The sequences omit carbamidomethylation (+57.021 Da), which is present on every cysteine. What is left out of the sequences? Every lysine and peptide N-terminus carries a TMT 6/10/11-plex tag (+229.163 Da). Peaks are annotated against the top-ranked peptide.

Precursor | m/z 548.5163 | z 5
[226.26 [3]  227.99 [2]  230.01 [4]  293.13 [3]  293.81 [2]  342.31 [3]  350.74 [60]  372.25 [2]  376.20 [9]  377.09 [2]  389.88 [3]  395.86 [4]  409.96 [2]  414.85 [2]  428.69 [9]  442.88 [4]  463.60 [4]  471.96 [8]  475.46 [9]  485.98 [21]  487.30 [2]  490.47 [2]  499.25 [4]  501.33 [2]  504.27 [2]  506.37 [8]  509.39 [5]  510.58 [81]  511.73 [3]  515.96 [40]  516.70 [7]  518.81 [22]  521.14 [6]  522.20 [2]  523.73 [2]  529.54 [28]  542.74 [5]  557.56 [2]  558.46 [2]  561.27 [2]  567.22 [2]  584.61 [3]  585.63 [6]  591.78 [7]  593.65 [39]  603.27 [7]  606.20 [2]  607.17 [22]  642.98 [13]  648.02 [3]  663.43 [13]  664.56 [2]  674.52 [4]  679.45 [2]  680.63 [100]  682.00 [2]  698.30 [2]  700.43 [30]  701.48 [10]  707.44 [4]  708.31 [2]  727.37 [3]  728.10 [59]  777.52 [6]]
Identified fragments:
376.20  y1+
475.46  y2+
603.27  y3+
700.43  y4+
350.74  y4++
593.65  y6++
642.98  y7++
707.44  y8++
607.17  b6++
663.43  b7++
728.10  b8++
777.52  b9++
680.63  b11+++
428.69  b4-H3PO4++
377.09  y1+ isotope
701.48  y4+ isotope
ID: KAES[Phospho]EELEVQKPQVK (very high)
PTMs: phosphorylation on S4
Chemical formula: C107[13C]16H209N24[15N]4O38P
Theoretical neutral mass: 2737.5438 Da
Error: +0.5 ppm
Intensity explained: 54%
Backbone bonds with an ion: 8 of 14
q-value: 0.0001
Protein: SRC kinase signaling inhibitor 1 (Srcin1, Q9QWI6)
Residues: 1107-1121
Protein's organism: Mus musculus
Stretches of unproven order: K1-E6, Q10-K11

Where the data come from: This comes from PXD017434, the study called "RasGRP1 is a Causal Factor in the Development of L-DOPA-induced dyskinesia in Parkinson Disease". This one is from Mus musculus. The sample: material: striatum; treatment: L-DOPA; extract: phosphopeptide enrichment (Fe-NTA). The digestion used trypsin. Which instrument and fragmentation? Orbitrap Fusion and CID. Fragments were measured at unit resolution, so match them within 0.5 m/z.